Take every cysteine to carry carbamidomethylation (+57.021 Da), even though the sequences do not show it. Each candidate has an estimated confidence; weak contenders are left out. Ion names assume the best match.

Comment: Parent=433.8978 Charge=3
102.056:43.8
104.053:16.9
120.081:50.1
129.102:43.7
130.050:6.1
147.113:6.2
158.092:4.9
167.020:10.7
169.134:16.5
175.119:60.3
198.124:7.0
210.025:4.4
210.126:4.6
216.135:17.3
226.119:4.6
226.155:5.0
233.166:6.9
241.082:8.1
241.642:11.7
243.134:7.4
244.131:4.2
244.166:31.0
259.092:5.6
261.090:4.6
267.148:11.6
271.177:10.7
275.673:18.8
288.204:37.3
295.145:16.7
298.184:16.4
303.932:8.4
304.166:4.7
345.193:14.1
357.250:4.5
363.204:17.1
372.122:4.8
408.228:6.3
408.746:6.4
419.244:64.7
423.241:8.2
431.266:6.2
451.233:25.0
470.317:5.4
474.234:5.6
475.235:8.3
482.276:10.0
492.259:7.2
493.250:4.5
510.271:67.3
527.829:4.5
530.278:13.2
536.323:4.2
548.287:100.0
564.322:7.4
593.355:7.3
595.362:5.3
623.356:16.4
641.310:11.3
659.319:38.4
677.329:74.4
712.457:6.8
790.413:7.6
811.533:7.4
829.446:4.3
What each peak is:
- 548.287: y4
- 677.329: y5
- 510.271: b4
- 419.244: y3
- 175.119: y1
- 120.081: imm F
- 102.056: imm E
- 659.319: y5-H2O
- 288.204: y2
- 216.135: b2
- 363.204: b3
- 104.053: imm M
- 295.145: FF internal
- 623.356: b5
- 345.193: b3-H2O
- 530.278: y4-H2O
- 267.148: FF-CO internal
- 271.177: y2-NH3
- 482.276: a4
- 423.241: KFF internal
- 241.082: EE-H2O internal
- 790.413: y6
- 243.134: IE internal
- 492.259: b4-H2O
- 198.124: b2-H2O
- 408.228: FFI internal
- 259.092: EE internal
- 595.362: a5
- 158.092: y1-NH3
- 261.090: EM internal
- 210.126: y3 2+
- 493.250: b4-NH3
- 536.323: KFFI internal
Interpretation: SKFFIEEMIR (firm, 99%)
Modified residues: none; Calculated mass: 1298.6693 Da; Intensity explained: 71%; Source protein: UDP-glucose 4-epimerase (Gale, Q8R059); Position in protein: 159-168; Neutral mass: 1298.672 Da; Order taken from the database: S1-K2
Looks chimeric with: LMDKVELLLPK, 3+, precursor 433.60. Ions: y1 147.113, y2 244.166, y3 357.250, y6 712.457, y7 811.533, b7 829.446

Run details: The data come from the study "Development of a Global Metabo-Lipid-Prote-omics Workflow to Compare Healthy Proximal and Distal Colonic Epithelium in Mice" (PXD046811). The sample analysed here came from Mus musculus. Sample details: genotype: wild type; health: healthy. The proteins were cleaved with trypsin. Acquired on Q Exactive HF-X with HCD.